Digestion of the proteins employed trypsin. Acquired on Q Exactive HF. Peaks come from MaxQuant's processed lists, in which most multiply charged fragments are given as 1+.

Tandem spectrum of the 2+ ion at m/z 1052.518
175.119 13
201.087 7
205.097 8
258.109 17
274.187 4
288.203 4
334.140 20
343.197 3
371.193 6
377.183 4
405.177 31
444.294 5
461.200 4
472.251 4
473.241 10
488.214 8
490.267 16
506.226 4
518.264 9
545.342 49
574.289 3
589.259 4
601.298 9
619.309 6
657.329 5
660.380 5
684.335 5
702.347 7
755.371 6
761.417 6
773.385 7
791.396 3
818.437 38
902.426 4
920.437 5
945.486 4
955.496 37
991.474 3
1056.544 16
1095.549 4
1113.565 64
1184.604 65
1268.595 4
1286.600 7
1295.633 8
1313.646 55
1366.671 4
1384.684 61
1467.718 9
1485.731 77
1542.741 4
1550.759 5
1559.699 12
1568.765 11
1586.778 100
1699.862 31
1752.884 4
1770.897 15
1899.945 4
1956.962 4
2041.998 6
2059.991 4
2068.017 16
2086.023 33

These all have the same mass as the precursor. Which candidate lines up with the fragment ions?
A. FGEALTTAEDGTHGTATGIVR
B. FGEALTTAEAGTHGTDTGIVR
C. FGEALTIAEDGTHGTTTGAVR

The answer is B, FGEALTTAEAGTHGTDTGIVR. b and y ions matched: 22 for A, 29 for B and 13 for C.

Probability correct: 99%
Peak identities:
  175.119 y1
  201.087 int EA
  205.097 b2
  258.109 int GEA
  274.187 y2
  334.140 b3
  371.193 int GEAL
  377.183 a4
  405.177 b4
  444.294 y4
  490.267 a5
  518.264 b5
  545.342 y5
  601.298 b6-H2O
  619.309 b6
  657.329 y13²⁺
  684.335 y14-NH3²⁺
  702.347 b7-H2O
  761.417 y7
  773.385 b8-H2O
  791.396 b8
  818.437 y8
  902.426 b9-H2O
  920.437 b9
  955.496 y9
  991.474 b10
  1056.544 y10
  1095.549 y11-H2O
  1113.565 y11
  1184.604 y12
  1268.595 b13-H2O
  1286.600 b13
  1295.633 y13-H2O
  1313.646 y13
  1366.671 y14-H2O
  1384.684 y14
  1467.718 y15-H2O
  1485.731 y15
  1559.699 b16
  1568.765 y16-H2O
  1586.778 y16
  1699.862 y17
  1752.884 y18-H2O
  1770.897 y18
  1899.945 y19
  1956.962 y20